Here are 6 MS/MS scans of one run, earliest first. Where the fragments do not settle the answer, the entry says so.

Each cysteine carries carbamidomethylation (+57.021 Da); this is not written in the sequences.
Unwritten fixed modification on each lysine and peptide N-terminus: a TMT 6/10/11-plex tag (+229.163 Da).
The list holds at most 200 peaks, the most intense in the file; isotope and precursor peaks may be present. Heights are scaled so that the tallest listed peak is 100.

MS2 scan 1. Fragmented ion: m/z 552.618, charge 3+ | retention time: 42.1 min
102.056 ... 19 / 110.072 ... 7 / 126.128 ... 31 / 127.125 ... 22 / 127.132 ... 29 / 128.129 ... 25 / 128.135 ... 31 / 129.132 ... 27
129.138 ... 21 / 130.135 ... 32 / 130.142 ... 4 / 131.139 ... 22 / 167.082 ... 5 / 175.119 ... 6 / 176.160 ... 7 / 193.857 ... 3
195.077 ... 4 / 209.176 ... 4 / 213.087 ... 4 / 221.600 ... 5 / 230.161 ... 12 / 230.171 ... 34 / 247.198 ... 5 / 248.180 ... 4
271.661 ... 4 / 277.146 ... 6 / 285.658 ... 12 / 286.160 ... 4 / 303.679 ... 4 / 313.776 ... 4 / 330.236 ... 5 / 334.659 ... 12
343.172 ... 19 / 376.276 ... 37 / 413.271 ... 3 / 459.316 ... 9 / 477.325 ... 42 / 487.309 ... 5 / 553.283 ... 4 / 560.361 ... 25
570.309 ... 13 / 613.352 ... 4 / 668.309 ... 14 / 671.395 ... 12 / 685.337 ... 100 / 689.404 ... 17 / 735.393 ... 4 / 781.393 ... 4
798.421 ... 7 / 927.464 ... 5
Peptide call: SGLSPANDT[Phospho]GAK
Conf.: 50%
Also possible: SGLS[Phospho]PANDTGAK (prob. 40%)
These differ only in where the modification sits.
Observed mass: 1654.832 Da
Peak labels for the first candidate: 126.128 -> reporter; 127.125 -> reporter; 127.132 -> reporter; 128.129 -> reporter; 128.135 -> reporter; 129.132 -> reporter; 129.138 -> reporter; 130.135 -> reporter; 130.142 -> reporter; 131.139 -> reporter; 230.171 -> whole tag; 376.276 -> y1; 459.316 -> a3; 487.309 -> b3; 671.395 -> b5

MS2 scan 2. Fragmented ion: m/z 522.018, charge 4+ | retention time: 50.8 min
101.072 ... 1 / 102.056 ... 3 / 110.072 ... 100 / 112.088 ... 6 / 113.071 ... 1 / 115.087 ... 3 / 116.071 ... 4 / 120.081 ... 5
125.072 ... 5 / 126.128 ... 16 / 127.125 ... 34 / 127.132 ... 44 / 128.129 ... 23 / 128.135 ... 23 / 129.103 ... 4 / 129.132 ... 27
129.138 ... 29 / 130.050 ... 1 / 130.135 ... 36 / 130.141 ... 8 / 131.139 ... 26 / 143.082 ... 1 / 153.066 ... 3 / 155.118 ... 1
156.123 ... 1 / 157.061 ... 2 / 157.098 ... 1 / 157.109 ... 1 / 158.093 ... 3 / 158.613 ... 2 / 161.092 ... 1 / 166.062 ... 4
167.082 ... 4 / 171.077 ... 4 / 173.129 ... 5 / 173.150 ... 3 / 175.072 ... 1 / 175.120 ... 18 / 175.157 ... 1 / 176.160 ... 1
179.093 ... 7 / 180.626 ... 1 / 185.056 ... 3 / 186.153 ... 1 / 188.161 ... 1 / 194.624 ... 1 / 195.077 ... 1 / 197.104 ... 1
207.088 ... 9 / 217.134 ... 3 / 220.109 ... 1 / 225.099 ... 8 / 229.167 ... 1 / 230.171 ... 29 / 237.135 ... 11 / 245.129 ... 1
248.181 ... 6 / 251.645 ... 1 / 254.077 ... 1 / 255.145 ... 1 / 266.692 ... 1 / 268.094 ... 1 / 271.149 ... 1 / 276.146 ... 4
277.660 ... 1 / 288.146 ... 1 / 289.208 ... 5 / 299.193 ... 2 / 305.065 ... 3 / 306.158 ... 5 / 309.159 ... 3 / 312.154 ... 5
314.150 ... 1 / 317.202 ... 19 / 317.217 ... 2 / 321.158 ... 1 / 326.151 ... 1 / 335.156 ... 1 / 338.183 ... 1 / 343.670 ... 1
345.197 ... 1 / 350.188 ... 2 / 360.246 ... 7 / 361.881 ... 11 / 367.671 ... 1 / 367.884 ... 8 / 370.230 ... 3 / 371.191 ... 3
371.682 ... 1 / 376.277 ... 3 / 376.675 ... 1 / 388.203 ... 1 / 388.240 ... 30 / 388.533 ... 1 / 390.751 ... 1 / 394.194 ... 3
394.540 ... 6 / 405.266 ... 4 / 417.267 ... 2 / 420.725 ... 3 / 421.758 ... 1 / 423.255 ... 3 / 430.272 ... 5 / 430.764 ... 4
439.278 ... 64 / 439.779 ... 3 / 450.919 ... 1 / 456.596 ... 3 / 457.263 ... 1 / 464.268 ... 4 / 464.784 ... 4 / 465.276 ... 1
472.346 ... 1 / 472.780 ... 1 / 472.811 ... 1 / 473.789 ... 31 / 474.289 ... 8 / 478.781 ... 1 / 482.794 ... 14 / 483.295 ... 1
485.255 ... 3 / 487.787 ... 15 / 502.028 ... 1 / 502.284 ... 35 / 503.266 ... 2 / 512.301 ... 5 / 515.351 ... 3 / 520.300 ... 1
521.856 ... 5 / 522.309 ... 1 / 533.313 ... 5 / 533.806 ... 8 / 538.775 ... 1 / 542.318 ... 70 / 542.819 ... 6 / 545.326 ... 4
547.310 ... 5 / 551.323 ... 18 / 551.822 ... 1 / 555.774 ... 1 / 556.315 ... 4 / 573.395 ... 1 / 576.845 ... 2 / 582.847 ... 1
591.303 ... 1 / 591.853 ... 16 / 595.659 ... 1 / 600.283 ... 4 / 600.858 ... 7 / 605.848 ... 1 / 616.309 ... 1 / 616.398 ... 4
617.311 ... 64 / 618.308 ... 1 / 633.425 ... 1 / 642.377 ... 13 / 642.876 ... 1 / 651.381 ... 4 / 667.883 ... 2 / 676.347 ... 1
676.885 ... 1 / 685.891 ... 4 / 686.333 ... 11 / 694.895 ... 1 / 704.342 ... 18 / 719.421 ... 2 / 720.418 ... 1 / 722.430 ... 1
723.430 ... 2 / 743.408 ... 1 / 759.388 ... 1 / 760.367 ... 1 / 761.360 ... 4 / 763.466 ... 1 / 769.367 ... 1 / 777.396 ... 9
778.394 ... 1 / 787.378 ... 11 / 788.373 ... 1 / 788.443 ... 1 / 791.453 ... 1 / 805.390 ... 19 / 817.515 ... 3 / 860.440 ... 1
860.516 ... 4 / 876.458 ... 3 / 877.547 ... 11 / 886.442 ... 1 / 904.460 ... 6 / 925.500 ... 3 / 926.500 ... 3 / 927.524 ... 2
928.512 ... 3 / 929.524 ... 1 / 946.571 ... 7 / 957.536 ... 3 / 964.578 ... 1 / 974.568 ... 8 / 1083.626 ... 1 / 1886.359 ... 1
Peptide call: SANDSTVHS[Phospho]PFTKR
Conf.: 99%
PTMs: phosphorylation on S9; Observed mass: 2084.043 Da
Peak labels: 110.072 -> imm H; 112.088 -> imm R-NH3; 120.081 -> imm F; 126.128 -> reporter; 127.125 -> reporter; 127.132 -> reporter; 128.129 -> reporter; 128.135 -> reporter; 129.132 -> reporter; 129.138 -> reporter; 130.135 -> reporter; 130.141 -> reporter; 131.139 -> reporter; 157.109 -> y1-H2O; 158.093 -> y1-NH3; 175.120 -> y1; 217.134 -> int PF-CO; 230.171 -> whole tag; 237.135 -> int VH; 245.129 -> int PF; 266.692 -> y2++; 289.208 -> a1; 305.065 -> int HS[Phospho]; 317.202 -> b1; 317.217 -> y3++; 338.183 -> int TVH; 360.246 -> a2; 370.230 -> b2-H2O; 388.240 -> b2; 390.751 -> y4++; 394.540 -> y7+++; 430.272 -> y5-H2O++; 430.764 -> y5-NH3++; 439.278 -> y5++; 439.779 -> y5++ 13C; 473.789 -> y6-H3PO4++; 474.289 -> y6-H3PO4++ 13C; 485.255 -> b3-NH3; 502.284 -> b3; 515.351 -> y2-NH3; 542.318 -> y7-H3PO4++; 542.819 -> y7-H3PO4++ 13C; 555.774 -> b9-H3PO4++; 591.303 -> y7++; 591.853 -> y8-H3PO4++; 600.283 -> b4-NH3; 616.398 -> y3-NH3; 617.311 -> b4; 618.308 -> b4 13C; 633.425 -> y3; 642.377 -> y9-H3PO4++; 642.876 -> y9-H3PO4++ 13C; 676.347 -> a5; 685.891 -> y10-H3PO4++; 686.333 -> b5-H2O; 704.342 -> b5; 743.408 -> y11-H3PO4++; 763.466 -> y4-NH3; 777.396 -> a6; 778.394 -> a6 13C; 787.378 -> b6-H2O; 805.390 -> b6; 860.516 -> y5-NH3; 877.547 -> y5; 886.442 -> b7-H2O; 904.460 -> b7; 946.571 -> y6-H3PO4; 1083.626 -> y7-H3PO4

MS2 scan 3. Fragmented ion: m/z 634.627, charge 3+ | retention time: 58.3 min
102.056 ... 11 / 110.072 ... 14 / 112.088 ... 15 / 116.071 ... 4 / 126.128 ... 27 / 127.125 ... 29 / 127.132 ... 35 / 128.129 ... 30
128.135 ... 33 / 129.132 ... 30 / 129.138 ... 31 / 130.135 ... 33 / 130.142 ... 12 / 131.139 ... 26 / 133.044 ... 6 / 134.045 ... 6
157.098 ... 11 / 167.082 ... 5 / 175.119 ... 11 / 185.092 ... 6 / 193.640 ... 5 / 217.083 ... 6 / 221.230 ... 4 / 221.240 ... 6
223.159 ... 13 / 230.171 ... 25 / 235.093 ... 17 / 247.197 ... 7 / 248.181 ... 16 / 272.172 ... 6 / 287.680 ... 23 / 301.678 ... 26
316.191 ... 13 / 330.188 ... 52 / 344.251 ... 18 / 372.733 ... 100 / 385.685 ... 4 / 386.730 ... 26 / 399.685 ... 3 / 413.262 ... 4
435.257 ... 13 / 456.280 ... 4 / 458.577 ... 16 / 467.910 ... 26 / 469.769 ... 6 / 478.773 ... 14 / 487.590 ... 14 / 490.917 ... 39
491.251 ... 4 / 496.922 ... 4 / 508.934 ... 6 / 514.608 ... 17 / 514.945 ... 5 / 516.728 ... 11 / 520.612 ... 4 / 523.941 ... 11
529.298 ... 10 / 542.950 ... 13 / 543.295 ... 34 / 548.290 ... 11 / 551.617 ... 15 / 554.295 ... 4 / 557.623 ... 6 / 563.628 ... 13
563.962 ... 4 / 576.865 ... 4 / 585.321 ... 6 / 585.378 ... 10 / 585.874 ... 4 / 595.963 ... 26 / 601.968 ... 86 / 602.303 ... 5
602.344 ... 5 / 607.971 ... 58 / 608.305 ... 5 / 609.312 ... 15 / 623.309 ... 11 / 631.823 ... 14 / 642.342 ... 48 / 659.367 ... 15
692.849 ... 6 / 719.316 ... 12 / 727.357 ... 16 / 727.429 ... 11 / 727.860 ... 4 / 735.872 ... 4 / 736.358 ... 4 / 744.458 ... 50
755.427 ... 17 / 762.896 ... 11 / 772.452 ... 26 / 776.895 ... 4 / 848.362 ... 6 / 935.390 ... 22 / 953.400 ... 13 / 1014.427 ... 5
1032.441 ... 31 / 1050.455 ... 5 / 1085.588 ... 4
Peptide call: RSEGLPSECRS[Phospho]VTD
Conf.: 98%
PTMs: phosphorylation on S11; Observed mass: 1900.859 Da
Peak labels: 102.056 -> imm E; 112.088 -> imm R-NH3; 126.128 -> reporter; 127.125 -> reporter; 127.132 -> reporter; 128.129 -> reporter; 128.135 -> reporter; 129.132 -> reporter; 129.138 -> reporter; 130.135 -> reporter; 130.142 -> reporter; 131.139 -> reporter; 133.044 -> imm C(cam); 134.045 -> y1; 157.098 -> int PS-CO; 167.082 -> int PS-H2O; 185.092 -> int PS; 193.640 -> b1++; 217.083 -> y2-H2O; 230.171 -> whole tag; 235.093 -> y2; 301.678 -> b3++; 330.188 -> b4++; 386.730 -> b5++; 435.257 -> b6++; 456.280 -> b2-NH3; 469.769 -> b7-H2O++; 478.773 -> b7++; 516.728 -> y9-H3PO4++; 543.295 -> b8++; 585.321 -> b3-NH3; 601.968 -> precursor-H3PO4+++; 602.303 -> precursor-H3PO4+++ 13C; 602.344 -> b3; 623.309 -> b9++; 642.342 -> b4-NH3; 659.367 -> b4; 692.849 -> b10-NH3++; 719.316 -> y6-H3PO4; 735.872 -> b11-H3PO4++; 744.458 -> a5; 755.427 -> b5-NH3; 772.452 -> b5; 848.362 -> y7-H3PO4; 935.390 -> y8-H3PO4; 1032.441 -> y9-H3PO4; 1085.588 -> b8

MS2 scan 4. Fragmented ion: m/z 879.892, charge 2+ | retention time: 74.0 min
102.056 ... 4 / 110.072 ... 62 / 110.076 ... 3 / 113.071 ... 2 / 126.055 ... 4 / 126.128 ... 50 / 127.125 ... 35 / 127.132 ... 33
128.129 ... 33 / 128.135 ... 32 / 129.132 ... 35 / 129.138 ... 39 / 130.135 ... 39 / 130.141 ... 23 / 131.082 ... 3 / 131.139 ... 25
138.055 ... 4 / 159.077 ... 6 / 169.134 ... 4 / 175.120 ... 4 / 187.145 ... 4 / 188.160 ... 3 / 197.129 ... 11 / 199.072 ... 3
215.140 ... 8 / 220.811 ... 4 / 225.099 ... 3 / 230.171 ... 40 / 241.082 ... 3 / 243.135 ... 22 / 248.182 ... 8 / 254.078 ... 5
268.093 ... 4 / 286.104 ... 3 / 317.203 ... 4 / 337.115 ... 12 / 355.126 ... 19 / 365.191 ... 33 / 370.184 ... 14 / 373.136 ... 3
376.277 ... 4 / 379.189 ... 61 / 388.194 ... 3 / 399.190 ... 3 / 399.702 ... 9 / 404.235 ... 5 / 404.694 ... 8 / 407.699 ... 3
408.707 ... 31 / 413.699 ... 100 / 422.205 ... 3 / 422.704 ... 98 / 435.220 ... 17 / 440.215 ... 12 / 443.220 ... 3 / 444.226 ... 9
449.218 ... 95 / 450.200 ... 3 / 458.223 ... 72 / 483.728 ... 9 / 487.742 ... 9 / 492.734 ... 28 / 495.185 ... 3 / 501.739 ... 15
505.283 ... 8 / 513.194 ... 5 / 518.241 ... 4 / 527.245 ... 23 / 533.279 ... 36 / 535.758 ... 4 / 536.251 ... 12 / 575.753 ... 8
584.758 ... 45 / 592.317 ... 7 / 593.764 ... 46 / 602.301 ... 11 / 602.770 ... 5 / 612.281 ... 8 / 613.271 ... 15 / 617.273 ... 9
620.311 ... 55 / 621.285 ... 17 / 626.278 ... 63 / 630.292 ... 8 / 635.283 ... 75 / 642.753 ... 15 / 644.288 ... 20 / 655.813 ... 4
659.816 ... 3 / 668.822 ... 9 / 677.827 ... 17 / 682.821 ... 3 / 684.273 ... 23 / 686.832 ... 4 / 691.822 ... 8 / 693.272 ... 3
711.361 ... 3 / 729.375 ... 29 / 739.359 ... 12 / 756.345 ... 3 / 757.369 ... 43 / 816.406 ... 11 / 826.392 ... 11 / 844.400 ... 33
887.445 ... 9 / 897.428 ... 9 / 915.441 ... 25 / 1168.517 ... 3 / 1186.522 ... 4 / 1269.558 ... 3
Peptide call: SSESHSASS[Phospho]DTIEL
Conf.: 65%
Also possible: SSESHSAS[Phospho]SDTIEL (prob. 35%)
These differ only in where the modification sits.
Observed mass: 1757.769 Da
Peak labels for the first candidate: 102.056 -> imm E; 110.072 -> imm H; 126.128 -> reporter; 127.125 -> reporter; 127.132 -> reporter; 128.129 -> reporter; 128.135 -> reporter; 129.132 -> reporter; 129.138 -> reporter; 130.135 -> reporter; 130.141 -> reporter; 131.082 -> int SA-CO; 131.139 -> reporter; 159.077 -> int SA; 187.145 -> int TI-CO; 197.129 -> int TI-H2O; 215.140 -> int TI; 225.099 -> int SH; 230.171 -> whole tag; 243.135 -> y2-H2O; 317.203 -> b1; 404.235 -> b2; 449.218 -> b7-H2O++; 458.223 -> b7++; 492.734 -> b8-H2O++; 501.739 -> b8++; 505.283 -> a3; 533.279 -> b3; 536.251 -> b9-H3PO4++; 592.317 -> a4; 593.764 -> b10-H3PO4++; 602.301 -> b4-H2O; 620.311 -> b4; 642.753 -> b10++; 644.288 -> b11-H3PO4++; 684.273 -> b11-H2O++; 693.272 -> b11++; 729.375 -> a5; 739.359 -> b5-H2O; 757.369 -> b5; 816.406 -> a6; 826.392 -> b6-H2O; 844.400 -> b6; 887.445 -> a7; 897.428 -> b7-H2O; 915.441 -> b7; 1186.522 -> b10-H3PO4

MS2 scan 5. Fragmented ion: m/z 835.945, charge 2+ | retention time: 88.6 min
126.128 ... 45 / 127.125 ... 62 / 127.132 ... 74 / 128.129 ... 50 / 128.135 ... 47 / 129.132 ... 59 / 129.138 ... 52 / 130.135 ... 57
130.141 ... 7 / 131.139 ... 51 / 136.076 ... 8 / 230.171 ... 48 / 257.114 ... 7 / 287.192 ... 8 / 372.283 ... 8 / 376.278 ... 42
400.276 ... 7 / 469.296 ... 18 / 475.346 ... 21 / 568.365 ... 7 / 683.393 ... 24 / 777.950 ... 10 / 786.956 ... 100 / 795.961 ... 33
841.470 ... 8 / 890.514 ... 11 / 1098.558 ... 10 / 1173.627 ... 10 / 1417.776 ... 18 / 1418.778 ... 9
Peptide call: GLS[Phospho]VDSAQEVK
Conf.: 99%
PTMs: phosphorylation on S3; Observed mass: 1669.875 Da
Peak labels: 126.128 -> reporter; 127.125 -> reporter; 127.132 -> reporter; 128.129 -> reporter; 128.135 -> reporter; 129.132 -> reporter; 129.138 -> reporter; 130.135 -> reporter; 130.141 -> reporter; 131.139 -> reporter; 230.171 -> whole tag; 287.192 -> b1; 372.283 -> a2; 376.278 -> y1; 400.276 -> b2; 469.296 -> b3-H3PO4; 475.346 -> y2; 568.365 -> b4-H3PO4; 683.393 -> b5-H3PO4; 786.956 -> precursor-H3PO4++; 841.470 -> b7-H3PO4; 890.514 -> y6; 1098.558 -> b9-H3PO4; 1173.627 -> y9-H3PO4

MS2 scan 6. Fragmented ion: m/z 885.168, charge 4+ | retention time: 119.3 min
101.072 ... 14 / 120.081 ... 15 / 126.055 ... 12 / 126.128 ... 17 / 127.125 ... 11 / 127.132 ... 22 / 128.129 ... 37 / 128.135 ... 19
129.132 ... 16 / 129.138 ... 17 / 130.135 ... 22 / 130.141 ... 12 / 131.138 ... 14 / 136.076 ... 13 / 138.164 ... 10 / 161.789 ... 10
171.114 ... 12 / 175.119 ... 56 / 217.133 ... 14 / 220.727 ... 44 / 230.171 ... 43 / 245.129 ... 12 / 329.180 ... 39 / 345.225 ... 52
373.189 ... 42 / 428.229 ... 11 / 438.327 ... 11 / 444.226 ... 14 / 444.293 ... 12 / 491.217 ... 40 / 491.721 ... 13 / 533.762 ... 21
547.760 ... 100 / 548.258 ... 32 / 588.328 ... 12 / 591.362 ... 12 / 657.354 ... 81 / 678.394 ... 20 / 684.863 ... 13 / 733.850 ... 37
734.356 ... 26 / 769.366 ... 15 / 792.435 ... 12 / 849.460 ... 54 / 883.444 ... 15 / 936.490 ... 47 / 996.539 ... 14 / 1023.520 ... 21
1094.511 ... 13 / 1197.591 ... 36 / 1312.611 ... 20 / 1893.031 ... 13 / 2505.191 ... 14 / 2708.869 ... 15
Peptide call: RSDS[Phospho]PEIPFQAATGSSDGLDSSSSGNSFVGLR
Conf.: 98%
PTMs: phosphorylation on S4; Observed mass: 3536.643 Da
Peak labels: 101.072 -> imm Q; 120.081 -> imm F; 126.128 -> reporter; 127.125 -> reporter; 127.132 -> reporter; 128.129 -> reporter; 128.135 -> reporter; 129.132 -> reporter; 129.138 -> reporter; 130.135 -> reporter; 130.141 -> reporter; 131.138 -> reporter; 171.114 -> int GL; 175.119 -> y1; 217.133 -> int PF-CO; 230.171 -> whole tag; 245.129 -> int PF; 329.180 -> b4-H3PO4++; 345.225 -> y3; 373.189 -> int PFQ; 444.226 -> int PFQA; 444.293 -> y4; 491.217 -> b6++; 491.721 -> b6++ 13C; 547.760 -> b7++; 548.258 -> b7++ 13C; 588.328 -> b3; 591.362 -> y5; 657.354 -> b4-H3PO4; 678.394 -> y6; 684.863 -> b10-H3PO4++; 733.850 -> b10++; 734.356 -> b10++ 13C; 769.366 -> b11++; 792.435 -> y7; 849.460 -> y8; 883.444 -> b6-H3PO4; 936.490 -> y9; 996.539 -> b7-H3PO4; 1023.520 -> y10; 1094.511 -> b7; 1197.591 -> y12; 1312.611 -> y13

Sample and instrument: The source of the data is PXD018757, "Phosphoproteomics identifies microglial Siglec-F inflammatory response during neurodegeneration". The analysed material came from Mus musculus. Sample details: method: TMT labelled, phosphopeptide enrichment, LC-MS/MS. Cleavage enzyme: trypsin. MS2 fragmentation method: HCD.